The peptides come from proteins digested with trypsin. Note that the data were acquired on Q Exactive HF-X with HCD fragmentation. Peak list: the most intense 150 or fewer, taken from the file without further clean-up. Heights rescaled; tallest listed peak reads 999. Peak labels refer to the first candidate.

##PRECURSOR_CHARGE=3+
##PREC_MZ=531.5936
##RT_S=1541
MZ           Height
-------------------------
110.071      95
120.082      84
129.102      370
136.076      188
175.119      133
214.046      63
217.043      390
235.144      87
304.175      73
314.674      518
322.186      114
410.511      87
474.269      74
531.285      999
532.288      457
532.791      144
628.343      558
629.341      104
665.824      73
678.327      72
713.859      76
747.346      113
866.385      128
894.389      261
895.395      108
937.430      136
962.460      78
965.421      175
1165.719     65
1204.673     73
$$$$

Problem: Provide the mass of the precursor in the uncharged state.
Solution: 1591.759 Da, where the mass equals 3 times (m/z − 1.00728).

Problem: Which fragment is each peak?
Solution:
y1 +R 175.119
y4 +EVA 474.269
y6 +PG 628.343
y6²⁺ 314.674
y13²⁺ 665.824
y14²⁺ +Y 747.346
b6 678.327
b8 +SE 894.389
b9 +A 965.421
a2 235.144
imm(Y) 136.076
y6 M+1 629.341
b8 M+1 895.395

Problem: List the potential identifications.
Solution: VYSRGDSEAPGEVAR (99%)